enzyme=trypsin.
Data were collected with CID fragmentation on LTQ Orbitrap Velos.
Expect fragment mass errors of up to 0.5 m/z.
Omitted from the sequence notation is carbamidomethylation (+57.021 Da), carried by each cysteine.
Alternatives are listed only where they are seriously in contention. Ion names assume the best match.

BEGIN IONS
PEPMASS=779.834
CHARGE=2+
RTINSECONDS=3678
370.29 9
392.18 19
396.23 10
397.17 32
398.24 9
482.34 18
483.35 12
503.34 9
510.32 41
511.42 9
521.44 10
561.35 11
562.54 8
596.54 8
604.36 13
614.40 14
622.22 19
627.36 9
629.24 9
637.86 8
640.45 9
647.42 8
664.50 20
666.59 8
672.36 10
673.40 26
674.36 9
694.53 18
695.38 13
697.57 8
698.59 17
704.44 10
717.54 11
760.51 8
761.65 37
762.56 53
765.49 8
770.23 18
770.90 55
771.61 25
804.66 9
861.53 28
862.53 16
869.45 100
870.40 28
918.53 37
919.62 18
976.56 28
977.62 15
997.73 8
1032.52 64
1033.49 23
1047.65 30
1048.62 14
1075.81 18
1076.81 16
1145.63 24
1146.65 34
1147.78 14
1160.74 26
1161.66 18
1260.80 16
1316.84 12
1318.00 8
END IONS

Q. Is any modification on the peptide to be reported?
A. No.

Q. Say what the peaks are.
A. 869.45 [y7] | 1032.52 [y8] | 770.90 [parent-H2O^2] | 510.32 [b5-NH3] | 397.17 [b4-NH3] | 870.40 [y7 M+1] | 673.40 [b6-NH3] | 1145.63 [y9] | 1033.49 [y8 M+1] | 622.22 [y5] | 392.18 [y3] | 1260.80 [y10] | 604.36 [y5-H2O] | 672.36 [b6-H2O] | 521.44 [y4] | 396.23 [b4-H2O] | 511.42 [b5-NH3 M+1] | 503.34 [y4-H2O] | 398.24 [b4-NH3 M+1] | 674.36 [b6-NH3 M+1] | 760.51 [b7-NH3]

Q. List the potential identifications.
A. QGLDLYSCTECGR (prob. 99%)

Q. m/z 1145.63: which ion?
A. m/z 1145.63 corresponds to y9, i.e. the last 9 residues (LYSCTECGR), charge 1+.

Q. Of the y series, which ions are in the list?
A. y3, y4, y5, y7, y8, y9 and y10.

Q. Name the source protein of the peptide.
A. Iron-sulfur cluster binding protein (MXAN_0286, Q1DFK7), residues 292 to 304.

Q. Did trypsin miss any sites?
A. No.